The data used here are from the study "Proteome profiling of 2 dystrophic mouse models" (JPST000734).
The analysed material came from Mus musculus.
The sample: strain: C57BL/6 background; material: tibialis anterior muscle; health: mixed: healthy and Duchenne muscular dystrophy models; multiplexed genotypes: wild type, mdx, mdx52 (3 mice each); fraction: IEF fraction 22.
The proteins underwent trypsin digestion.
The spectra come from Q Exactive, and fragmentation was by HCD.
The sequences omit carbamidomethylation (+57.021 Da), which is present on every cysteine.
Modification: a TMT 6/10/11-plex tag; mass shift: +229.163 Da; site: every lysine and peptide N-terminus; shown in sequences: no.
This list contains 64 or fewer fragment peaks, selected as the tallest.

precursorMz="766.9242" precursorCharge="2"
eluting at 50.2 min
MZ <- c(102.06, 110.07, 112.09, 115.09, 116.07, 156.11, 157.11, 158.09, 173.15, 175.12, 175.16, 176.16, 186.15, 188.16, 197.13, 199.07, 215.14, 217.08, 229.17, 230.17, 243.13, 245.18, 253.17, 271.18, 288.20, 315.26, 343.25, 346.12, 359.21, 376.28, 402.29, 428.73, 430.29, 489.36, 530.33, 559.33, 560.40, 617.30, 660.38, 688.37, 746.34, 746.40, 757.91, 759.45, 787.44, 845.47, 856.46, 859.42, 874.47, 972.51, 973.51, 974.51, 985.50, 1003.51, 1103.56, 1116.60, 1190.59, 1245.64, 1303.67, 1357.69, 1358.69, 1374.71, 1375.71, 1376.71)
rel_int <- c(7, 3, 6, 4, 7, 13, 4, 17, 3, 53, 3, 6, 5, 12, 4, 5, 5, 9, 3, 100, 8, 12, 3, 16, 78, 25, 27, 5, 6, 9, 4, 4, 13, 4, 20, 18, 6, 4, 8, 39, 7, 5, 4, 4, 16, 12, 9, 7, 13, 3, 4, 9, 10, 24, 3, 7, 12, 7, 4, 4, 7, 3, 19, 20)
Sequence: LSEEVSELELR
Confidence in the match: 0.99
PTMs: only the fixed ones; Precursor error: +2.7 ppm; Matched intensity: 76%; Bonds covered: 10 of 10; Protein: Caspase-8 (Casp8, O89110); Neutral mass: 1531.834 Da
Matched peaks: immonium E 102.06; immonium R-17 112.09; y1-18 157.11; y1-17 158.09; y1 175.12; SE-18 internal 199.07; EL-28 internal 215.14; SE internal 217.08; intact tag 230.17; EL internal 243.13; y2-17 271.18; y2 288.20; a1 315.26; b1 343.25; SEE internal 346.12; a2 402.29; b2 430.29; y4 530.33; b3 559.33; a4 660.38; b4 688.37; y6 746.40; precursor-18^2 757.91; a5 759.45; b5 787.44; y7 845.47; b6-18 856.46; b6 874.47; y8 974.51; b7-18 985.50; b7 1003.51; y9 1103.56; b8 1116.60; y10 1190.59; b9 1245.64